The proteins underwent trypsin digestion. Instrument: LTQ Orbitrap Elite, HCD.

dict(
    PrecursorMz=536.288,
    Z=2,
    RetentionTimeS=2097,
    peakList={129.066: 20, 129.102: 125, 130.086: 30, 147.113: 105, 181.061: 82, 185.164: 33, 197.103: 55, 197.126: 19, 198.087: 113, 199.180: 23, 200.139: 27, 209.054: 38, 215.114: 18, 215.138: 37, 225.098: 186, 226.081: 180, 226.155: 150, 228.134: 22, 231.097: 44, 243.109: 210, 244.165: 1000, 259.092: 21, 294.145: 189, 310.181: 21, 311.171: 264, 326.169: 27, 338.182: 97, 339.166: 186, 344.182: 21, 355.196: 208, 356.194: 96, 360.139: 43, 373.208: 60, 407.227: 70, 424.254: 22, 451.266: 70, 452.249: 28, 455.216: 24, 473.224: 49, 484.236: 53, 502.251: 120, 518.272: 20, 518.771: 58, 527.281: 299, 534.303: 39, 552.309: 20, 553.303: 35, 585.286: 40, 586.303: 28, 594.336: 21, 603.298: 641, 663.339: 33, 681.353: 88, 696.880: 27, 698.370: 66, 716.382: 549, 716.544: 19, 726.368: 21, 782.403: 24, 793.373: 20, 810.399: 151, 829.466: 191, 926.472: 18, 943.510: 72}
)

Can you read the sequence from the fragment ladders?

A precursor at m/z 536.288 with charge 2+ means a neutral mass of 1070.561 Da.

y ions read from the C-terminal end; the starting point is water plus a proton (19.018):
y1 147.113: +128.095 = K
y2 244.165: +97.052 = P
y3 373.208: +129.043 = E
y4 502.251: +129.043 = E
y5 603.298: +101.047 = T
y6 716.382: +113.084 = L/I
y7 829.466: +113.084 = L/I
y8 943.510: +114.044 = N
Mass difference, last y ion to MH+: 128.06 = Q

The b series goes from the N-terminus, and its starting value is a proton (1.007):
b2 243.109: +242.102 = perhaps N + Q (order unknown)
b3 356.194: +113.085 = L/I

Spectrum assigned to QNILTEEPK (calc. 1070.561 Da). Caveat: nothing in these steps tells L from I.

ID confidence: confident
Annotated peaks: y1-18 = 129.102; y1-17 = 130.086; y1 = 147.113; int NI-28 = 200.139; a2 = 215.114; int LT = 215.138; b2-18 = 225.098; b2-17 = 226.081; y2-18 = 226.155; int NI = 228.134; int TE = 231.097; b2 = 243.109; y2 = 244.165; int EE = 259.092; int LTE-18 = 326.169; b3-18 = 338.182; b3-17 = 339.166; int LTE = 344.182; y3-18 = 355.196; b3 = 356.194; int TEE = 360.139; y3 = 373.208; b4-18 = 451.266; b4-17 = 452.249; int LTEE = 473.224; y4-18 = 484.236; y4 = 502.251; prec-18^2 = 527.281; b5-18 = 552.309; b5-17 = 553.303; y5-18 = 585.286; y5 = 603.298; b6-18 = 681.353; y6-18 = 698.370; y6 = 716.382; b7-18 = 810.399; y7 = 829.466; y8 = 943.510